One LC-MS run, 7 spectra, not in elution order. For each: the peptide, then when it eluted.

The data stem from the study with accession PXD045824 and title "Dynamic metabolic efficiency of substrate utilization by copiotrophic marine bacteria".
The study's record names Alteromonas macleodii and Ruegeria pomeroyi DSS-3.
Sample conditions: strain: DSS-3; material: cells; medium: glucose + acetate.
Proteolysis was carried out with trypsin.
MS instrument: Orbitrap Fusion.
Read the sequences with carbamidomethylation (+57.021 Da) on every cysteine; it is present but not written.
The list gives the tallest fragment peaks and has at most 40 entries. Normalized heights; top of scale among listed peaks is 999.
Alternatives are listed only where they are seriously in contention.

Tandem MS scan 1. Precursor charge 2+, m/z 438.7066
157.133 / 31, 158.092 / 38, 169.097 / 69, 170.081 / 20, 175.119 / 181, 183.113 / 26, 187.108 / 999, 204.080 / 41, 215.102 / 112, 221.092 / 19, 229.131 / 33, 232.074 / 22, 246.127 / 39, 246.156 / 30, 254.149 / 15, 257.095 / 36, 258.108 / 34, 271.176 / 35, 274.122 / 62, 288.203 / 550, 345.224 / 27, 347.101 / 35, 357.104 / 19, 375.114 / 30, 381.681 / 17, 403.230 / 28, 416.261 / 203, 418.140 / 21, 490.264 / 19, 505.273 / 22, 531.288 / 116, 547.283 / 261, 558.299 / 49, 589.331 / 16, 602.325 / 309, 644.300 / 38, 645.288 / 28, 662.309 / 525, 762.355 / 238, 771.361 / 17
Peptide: DVDGSDLR
Probability: 0.99
What each peak is:
y1 175.119
y2 288.203
y3 403.230
y4 490.264
y5 547.283
y6 662.309
b2 215.102
y1-NH3 158.092
y2-NH3 271.176
y6-H2O 644.300
y6-NH3 645.288
a2 187.108
internal DGSD 375.114
Another precursor seems to contribute: ICADAVAR, charge 2, m/z 438.22; its peaks: y2 246.156, b2 274.122, y3 345.224, y4 416.261, y5 531.288, y6 602.325, y7 762.355
Retention time: 38.5 min

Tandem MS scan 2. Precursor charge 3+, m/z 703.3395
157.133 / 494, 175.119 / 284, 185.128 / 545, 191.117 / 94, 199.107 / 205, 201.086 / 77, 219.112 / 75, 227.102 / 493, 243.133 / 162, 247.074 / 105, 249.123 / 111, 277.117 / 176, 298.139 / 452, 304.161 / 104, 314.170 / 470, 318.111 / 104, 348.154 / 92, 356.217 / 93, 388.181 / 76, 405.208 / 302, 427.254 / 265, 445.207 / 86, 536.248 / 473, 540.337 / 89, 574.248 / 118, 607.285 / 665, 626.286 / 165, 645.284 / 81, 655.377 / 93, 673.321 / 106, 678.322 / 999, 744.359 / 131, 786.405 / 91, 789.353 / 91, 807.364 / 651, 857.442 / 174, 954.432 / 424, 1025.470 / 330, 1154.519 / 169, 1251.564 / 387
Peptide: ALELLDMAPEAFEAAMTER
Probability: 0.99
What each peak is:
y1 175.119
y2 304.161
y3 405.208
y4 536.248
y5 607.285
y6 678.322
y7 807.364
y8 954.432
y9 1025.470
y10 1154.519
y11 1251.564
y11 2+ 626.286
b2 185.128
b3 314.170
b4 427.254
b5 540.337
b7 786.405
b8 857.442
y3-NH3 388.181
y7-H2O 789.353
a2 157.133
internal AF-CO 191.117
internal PE-CO 199.107
internal EA 201.086
internal AF 219.112
internal PE 227.102
internal LE 243.133
internal DM 247.074
internal FE-CO 249.123
internal FE 277.117
internal APE 298.139
internal DMA 318.111
internal EAF 348.154
internal LEL 356.217
internal PEAF 445.207
internal PEAFE 574.248
internal PEAFEA 645.284
Retention time: 140.9 min

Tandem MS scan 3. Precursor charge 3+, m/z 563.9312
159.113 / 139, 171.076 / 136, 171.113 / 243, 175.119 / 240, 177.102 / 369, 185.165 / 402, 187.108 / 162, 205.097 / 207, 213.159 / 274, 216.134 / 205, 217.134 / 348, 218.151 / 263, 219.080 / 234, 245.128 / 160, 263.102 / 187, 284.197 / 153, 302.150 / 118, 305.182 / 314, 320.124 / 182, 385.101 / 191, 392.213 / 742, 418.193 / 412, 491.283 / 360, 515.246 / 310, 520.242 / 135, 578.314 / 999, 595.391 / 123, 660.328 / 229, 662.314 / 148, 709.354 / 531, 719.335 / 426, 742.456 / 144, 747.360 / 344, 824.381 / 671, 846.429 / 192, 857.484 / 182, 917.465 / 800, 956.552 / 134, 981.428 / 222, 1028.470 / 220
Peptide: SKSDPFGFDMSVSSAK
Probability: 0.99
What each peak is:
y2 218.151
y3 305.182
y4 392.213
y5 491.283
y6 578.314
y7 709.354
y8 824.381
y10 1028.470
b2 216.134
b4 418.193
b5 515.246
b6 662.314
b7 719.335
b9 981.428
internal SV-CO 159.113
internal FG-CO 177.102
internal SV 187.108
internal FG 205.097
internal PF-CO 217.134
internal MS 219.080
internal PF 245.128
internal FD 263.102
internal PFG 302.150
internal GFD 320.124
Retention time: 87.0 min

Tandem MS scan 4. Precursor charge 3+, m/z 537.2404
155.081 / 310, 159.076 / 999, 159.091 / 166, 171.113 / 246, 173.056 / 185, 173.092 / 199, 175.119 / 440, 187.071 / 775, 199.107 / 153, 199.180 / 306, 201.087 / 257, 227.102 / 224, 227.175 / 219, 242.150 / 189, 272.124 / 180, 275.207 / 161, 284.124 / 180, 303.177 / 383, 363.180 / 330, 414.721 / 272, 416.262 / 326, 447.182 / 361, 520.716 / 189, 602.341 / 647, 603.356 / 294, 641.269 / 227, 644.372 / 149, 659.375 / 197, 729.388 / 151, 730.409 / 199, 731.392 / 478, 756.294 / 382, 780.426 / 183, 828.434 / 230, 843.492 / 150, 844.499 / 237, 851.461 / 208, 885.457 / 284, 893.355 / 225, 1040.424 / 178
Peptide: DGQAVVFHDYDMGR
Probability: 0.99
What each peak is:
y1 175.119
y3 363.180
y5 641.269
y6 756.294
y7 893.355
y7 2+ 447.182
y8 1040.424
y8 2+ 520.716
b2 173.056
Another precursor seems to contribute: DAGPEWLQR, charge 2, m/z 536.26; its peaks: b2 187.071, y2 303.177, y3 416.262, y4 602.341, y6 828.434, y7 885.457
Retention time: 73.8 min

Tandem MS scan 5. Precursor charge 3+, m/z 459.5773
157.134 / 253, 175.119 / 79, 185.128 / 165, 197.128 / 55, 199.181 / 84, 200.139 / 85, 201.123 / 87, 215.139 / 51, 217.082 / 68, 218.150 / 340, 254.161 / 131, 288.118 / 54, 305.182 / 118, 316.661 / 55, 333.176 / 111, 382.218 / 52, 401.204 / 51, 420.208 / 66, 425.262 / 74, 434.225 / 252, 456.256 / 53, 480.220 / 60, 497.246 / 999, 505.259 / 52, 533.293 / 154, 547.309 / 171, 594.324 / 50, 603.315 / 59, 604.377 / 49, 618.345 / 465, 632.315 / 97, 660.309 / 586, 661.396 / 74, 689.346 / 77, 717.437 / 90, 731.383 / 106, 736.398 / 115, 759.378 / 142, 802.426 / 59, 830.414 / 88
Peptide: RPQDYVALTDAK
Probability: 0.99
What each peak is:
y2 218.150
y3 333.176
y4 434.225
y5 547.309
y6 618.345
b2 254.161
b3 382.218
b4 497.246
b5 660.309
b6 759.378
b7 830.414
y2-H2O 200.139
y2-NH3 201.123
b4-NH3 480.220
a5 632.315
a6 731.383
internal AL-CO 157.134
internal AL 185.128
internal LT-H2O 197.128
internal LT 215.139
internal TD 217.082
internal TDA 288.118
internal ALTD 401.204
Another precursor seems to contribute: M(+15.99)KLDVIKLDGTK, charge 3, m/z 459.60; its peaks: y3 305.182, y4 420.208, y5 533.293, b5 603.315
Retention time: 59.0 min

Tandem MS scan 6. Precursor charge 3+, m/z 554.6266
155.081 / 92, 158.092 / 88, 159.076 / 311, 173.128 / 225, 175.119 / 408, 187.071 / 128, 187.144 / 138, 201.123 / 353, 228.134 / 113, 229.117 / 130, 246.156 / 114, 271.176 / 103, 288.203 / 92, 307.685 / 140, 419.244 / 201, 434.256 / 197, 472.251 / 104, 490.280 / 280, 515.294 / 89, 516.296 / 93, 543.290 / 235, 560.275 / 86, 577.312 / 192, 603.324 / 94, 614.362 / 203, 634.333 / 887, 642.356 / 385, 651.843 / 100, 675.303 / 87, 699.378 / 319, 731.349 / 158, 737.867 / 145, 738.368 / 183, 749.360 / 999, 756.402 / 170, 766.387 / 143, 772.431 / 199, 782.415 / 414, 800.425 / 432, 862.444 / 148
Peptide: SLRDAVGTLDGSAMLR
Probability: 0.99
What each peak is:
y1 175.119
y2 288.203
y3 419.244
y4 490.280
y5 577.312
y6 634.333
y7 749.360
y8 862.444
b2 201.123
b4 472.251
b5 543.290
b6 642.356
b7 699.378
b8 800.425
y1-NH3 158.092
y2-NH3 271.176
y7-H2O 731.349
b8-H2O 782.415
a2 173.128
a5 515.294
a6 614.362
a8 772.431
internal GT 159.076
internal DA 187.071
internal AVG 228.134
internal LD 229.117
Retention time: 92.0 min

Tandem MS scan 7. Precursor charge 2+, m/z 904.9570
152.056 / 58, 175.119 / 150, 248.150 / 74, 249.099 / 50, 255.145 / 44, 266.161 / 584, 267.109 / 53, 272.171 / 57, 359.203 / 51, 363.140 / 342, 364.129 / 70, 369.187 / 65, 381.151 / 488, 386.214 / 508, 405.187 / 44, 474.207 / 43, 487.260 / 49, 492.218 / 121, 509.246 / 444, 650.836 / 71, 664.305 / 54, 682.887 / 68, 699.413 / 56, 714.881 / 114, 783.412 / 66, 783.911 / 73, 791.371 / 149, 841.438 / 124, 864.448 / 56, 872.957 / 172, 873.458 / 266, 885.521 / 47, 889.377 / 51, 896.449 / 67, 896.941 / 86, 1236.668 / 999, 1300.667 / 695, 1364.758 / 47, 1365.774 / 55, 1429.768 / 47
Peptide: NEHKPGNM(+15.99)SVLVQSPR
Probability: 0.99
What each peak is:
y1 175.119
y2 272.171
y3 359.203
y4 487.260
y6 699.413
y8 885.521
y12 1300.667
y12 2+ 650.836
y13 2+ 714.881
y14 2+ 783.412
b3 381.151
b4 509.246
y2-NH3 255.145
y12-CH4SO 1236.668
y13-CH4SO 1364.758
y13-CH4SO 2+ 682.887
b3-H2O 363.140
b3-NH3 364.129
b4-NH3 492.218
precursor-CH4SO 2+ 872.957
precursor-NH3 2+ 896.449
internal EH-H2O 249.099
internal HK 266.161
internal EH 267.109
y14 2+ M+1 783.911
precursor-CH4SO 2+ M+1 873.458
Retention time: 39.5 min